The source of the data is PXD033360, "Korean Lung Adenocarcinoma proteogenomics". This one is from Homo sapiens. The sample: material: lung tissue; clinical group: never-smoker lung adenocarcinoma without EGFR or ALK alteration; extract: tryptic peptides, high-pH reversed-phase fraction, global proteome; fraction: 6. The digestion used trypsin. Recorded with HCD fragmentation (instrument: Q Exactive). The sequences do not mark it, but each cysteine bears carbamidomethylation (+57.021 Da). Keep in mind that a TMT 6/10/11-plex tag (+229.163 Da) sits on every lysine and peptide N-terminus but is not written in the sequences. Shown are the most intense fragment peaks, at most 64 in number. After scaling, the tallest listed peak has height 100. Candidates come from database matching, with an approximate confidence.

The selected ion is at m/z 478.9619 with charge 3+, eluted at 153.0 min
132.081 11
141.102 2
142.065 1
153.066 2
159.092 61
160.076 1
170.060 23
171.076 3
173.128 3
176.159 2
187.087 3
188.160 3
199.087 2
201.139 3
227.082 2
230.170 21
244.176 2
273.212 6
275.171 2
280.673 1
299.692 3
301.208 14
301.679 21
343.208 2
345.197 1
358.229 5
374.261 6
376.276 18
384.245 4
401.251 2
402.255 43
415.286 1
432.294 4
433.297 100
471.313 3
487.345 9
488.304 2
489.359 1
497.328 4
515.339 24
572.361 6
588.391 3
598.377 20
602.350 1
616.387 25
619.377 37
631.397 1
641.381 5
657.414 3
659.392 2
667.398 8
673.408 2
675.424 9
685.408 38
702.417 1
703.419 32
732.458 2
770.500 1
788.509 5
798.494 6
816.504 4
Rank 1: ATITSLWGK
Confidence: almost certain
Chemical formula: C61[13C]8H113N13[15N]2O17 | Monoisotopic mass: 1433.8648 Da | Matched intensity: 81% | Cleavages seen: 8 of 8 | Order taken from the database: none
Marked peaks:
immonium W 159.092
whole tag 230.170
a1 273.212
b1 301.208
y3-NH3(2+) 301.679
a2 374.261
y1 376.276
b2-H2O 384.245
b2 402.255
y2-H2O 415.286
y2 433.297
a3 487.345
b3-H2O 497.328
b3 515.339
a4 588.391
b4-H2O 598.377
y3-NH3 602.350
b4 616.387
y3 619.377
a5 675.424
b5-H2O 685.408
b5 703.419
y4 732.458
a6 788.509
b6-H2O 798.494
b6 816.504